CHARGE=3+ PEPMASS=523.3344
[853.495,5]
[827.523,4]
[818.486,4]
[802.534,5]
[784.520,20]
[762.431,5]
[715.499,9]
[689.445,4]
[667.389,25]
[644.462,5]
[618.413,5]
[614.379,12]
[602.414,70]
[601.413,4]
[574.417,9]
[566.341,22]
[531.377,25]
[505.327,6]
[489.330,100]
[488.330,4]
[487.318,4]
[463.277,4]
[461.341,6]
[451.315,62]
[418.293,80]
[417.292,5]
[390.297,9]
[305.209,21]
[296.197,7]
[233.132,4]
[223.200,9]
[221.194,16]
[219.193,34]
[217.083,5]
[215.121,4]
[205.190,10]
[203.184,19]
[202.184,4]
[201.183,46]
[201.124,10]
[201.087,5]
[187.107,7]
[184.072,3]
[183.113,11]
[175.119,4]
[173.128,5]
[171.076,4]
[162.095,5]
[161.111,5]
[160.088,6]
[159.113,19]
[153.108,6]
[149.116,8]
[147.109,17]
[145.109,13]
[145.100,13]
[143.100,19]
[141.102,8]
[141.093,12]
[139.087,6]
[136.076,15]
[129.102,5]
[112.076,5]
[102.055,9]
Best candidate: [+304.2054]-LALISVTDK[+304.2054] 0.99
Modifications: an iTRAQ 8-plex tag on the N-terminus and an iTRAQ 8-plex tag on K9 | Explained intensity: 55% | Bonds covered: 8 of 8 | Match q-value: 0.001 | Protein match: Bifunctional purine biosynthesis protein PurH (purH, B0JL55) | Organism: Microcystis aeruginosa
Ion assignments: 451.315 y1, 566.341 y2, 667.389 y3, 853.495 y5, 418.293 b1, 489.330 b2, 602.414 b3, 715.499 b4, 802.534 b5, 784.520 b5-H2O, 390.297 a1, 461.341 a2, 574.417 a3, 159.113 SV-CO internal, 173.128 IS-CO internal, 183.113 IS-H2O internal, 187.107 SV internal, 201.124 IS internal, 217.083 TD internal, 305.209 whole tag

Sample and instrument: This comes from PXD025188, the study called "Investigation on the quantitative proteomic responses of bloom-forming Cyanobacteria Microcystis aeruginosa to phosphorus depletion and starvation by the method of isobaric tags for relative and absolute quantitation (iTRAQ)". Organism(s): Microcystis aeruginosa. The study asks how phosphorus limitation changes the proteome of the bloom-forming cyanobacterium Microcystis aeruginosa FACHB-905 and its microcystin production. Cultures were grown for 7 days at 5.4, 0.054 or 0 mg/L phosphorus, and biological replicates were combined in one 8-plex iTRAQ experiment. The runs are the 15 SCX fractions of that single labelled mixture. Cleavage enzyme: trypsin. Fragmentation by HCD; spectra measured on Q Exactive HF.